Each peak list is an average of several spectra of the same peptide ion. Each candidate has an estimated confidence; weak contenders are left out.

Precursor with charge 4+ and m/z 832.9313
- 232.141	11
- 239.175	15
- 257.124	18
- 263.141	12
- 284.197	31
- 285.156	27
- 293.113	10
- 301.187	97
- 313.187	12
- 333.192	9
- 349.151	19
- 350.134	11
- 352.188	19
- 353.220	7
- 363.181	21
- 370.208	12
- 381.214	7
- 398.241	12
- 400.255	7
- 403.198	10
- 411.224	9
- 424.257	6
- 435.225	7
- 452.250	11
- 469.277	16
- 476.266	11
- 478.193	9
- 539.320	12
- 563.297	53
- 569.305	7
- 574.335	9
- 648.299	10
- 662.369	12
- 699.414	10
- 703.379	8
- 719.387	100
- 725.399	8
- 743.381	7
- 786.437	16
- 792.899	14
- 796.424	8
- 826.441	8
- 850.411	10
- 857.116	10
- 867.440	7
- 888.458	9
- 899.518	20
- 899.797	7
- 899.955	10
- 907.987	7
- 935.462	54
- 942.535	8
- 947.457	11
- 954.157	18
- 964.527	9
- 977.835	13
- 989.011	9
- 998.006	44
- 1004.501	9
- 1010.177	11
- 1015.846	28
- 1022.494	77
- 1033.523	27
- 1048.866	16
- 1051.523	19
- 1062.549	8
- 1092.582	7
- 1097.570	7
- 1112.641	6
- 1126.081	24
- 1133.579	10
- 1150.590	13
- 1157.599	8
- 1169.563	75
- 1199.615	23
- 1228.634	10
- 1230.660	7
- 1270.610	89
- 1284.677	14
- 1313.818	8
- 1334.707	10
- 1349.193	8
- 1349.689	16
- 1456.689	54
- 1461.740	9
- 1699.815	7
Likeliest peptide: ALVNAYEGLFGKAPVVDKWTFSTN[Deamidated]GVSIMGR, very strong, 99%
Calculated mass: 3327.6962 Da; Cleavages seen: 24 of 30
Assignments: 232.14 (y2); 363.18 (y3); 476.27 (y4); 563.30 (y5); 662.37 (y6); 719.39 (y7); 935.46 (y9); 1022.49 (y10); 1169.56 (y11); 1270.61 (y12); 1456.69 (y13); 792.90 (y14²⁺); 1699.82 (y15); 850.41 (y15²⁺); 998.01 (y18²⁺); 1033.52 (y19²⁺); 1097.57 (y20²⁺); 1126.08 (y21²⁺); 1199.62 (y22²⁺); 1284.68 (y24²⁺); 1349.19 (y25²⁺); 899.80 (y25³⁺); 954.16 (y26³⁺); 977.84 (y27³⁺); 1015.85 (y28³⁺); 1048.87 (y29³⁺); 284.20 (b3); 398.24 (b4); 469.28 (b5); 1334.71 (b13); 381.21 (b4-NH3); 452.25 (b5-NH3); 285.16 (internal VNA); 293.11 (internal YE); 333.19 (internal FGK); 349.15 (internal NAY); 350.13 (internal YEG); 411.22 (internal PVVD); 478.19 (internal NAYE); 539.32 (internal PVVDK); 725.40 (internal PVVDKW); 1349.69 (y25²⁺ iso1)

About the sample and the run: The sample was sourced from Escherichia coli. Dissociation method: HCD.